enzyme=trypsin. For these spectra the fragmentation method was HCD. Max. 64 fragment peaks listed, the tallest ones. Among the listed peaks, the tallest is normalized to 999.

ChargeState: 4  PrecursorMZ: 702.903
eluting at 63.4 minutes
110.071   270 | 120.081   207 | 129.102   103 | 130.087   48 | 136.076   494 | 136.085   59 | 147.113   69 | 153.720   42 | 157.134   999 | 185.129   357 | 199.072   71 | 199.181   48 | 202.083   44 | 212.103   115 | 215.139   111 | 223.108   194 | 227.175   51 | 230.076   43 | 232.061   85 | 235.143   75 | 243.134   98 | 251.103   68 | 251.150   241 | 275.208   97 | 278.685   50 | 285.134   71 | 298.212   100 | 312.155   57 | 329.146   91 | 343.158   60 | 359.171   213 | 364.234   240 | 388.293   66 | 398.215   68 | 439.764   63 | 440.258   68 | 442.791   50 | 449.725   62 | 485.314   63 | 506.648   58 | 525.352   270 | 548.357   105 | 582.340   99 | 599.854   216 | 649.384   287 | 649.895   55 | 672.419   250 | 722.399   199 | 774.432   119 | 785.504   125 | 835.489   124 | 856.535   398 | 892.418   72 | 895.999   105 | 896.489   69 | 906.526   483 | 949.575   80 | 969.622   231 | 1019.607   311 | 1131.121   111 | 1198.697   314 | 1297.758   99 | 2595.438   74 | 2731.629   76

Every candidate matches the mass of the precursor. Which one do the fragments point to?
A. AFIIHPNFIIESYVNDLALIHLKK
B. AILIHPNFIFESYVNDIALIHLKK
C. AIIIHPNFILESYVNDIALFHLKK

C fits best. Counting the matched b and y ions gives 5 for A, 10 for B and 20 for C.

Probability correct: 0.99
Marked peaks: 110.071: Imm-H, 120.081: Imm-F, 129.102: y1-H2O, 130.087: y1-NH3, 136.076: Imm-Y, 147.113: y1, 157.134: a2, 185.129: b2, 199.181: int(II-CO), 202.083: int(ND-CO), 212.103: int(PN), 215.139: int(LE-CO), 223.108: int(SY-CO), 227.175: int(II), 230.076: int(ND), 243.134: int(LE), 251.103: int(SY), 251.150: int(IH), 275.208: y2, 285.134: int(FH), 298.212: b3, 329.146: int(VND), 359.171: int(PNF), 364.234: int(IIH), 388.293: y3, 485.314: y8^2, 525.352: y4, 548.357: b5, 599.854: y10^2, 649.384: y11^2, 672.419: y5, 722.399: y12-NH3^2, 774.432: y13^2, 785.504: y6, 856.535: y7, 906.526: b8, 969.622: y8, 1019.607: b9, 1131.121: y19^2, 1198.697: y10, 1297.758: y11